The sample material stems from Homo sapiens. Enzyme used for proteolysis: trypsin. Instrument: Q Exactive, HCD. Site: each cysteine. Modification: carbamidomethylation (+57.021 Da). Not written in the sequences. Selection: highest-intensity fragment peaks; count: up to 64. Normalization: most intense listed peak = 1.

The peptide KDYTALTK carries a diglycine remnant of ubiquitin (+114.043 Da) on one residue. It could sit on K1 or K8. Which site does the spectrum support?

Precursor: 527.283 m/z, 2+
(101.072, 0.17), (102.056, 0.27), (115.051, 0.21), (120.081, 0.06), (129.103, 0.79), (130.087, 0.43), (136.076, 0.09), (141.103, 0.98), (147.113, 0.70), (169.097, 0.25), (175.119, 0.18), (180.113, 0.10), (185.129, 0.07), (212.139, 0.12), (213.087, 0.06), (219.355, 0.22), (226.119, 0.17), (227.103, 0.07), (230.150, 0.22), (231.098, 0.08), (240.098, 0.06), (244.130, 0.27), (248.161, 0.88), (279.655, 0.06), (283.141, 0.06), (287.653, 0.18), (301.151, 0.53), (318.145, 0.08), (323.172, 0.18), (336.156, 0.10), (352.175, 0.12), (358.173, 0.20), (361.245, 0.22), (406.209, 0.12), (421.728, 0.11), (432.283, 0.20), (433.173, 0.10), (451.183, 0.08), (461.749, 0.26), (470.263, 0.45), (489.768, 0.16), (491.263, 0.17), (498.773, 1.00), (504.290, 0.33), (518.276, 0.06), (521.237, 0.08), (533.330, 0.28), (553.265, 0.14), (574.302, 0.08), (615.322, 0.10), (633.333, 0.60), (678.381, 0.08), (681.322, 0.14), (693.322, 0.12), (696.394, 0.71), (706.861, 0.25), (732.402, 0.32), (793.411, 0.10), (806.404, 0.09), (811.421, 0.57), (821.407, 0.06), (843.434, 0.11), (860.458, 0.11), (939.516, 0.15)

K[+114.0429]DYTALTK, with K1 as the site. Looking at y1 at 147.113, y2 at 248.161 and y6 at 696.394, the match is with K1, not with K8.

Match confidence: 0.99
Annotated peaks: 248.161 (y2), 129.103 (y1-H2O), 696.394 (y6), 147.113 (y1), 811.421 (y7), 130.087 (y1-NH3), 533.330 (y5), 230.150 (y2-H2O), 361.245 (y3), 432.283 (y4), 358.173 (b2), 693.322 (b5), 336.156 (YTA internal), 793.411 (y7-H2O), 806.404 (b6), 136.076 (imm. Y), 318.145 (YTA-H2O internal), 521.237 (b3), 451.183 (DYTA internal), 678.381 (y6-H2O), 518.276 (precursor-H2O(2+))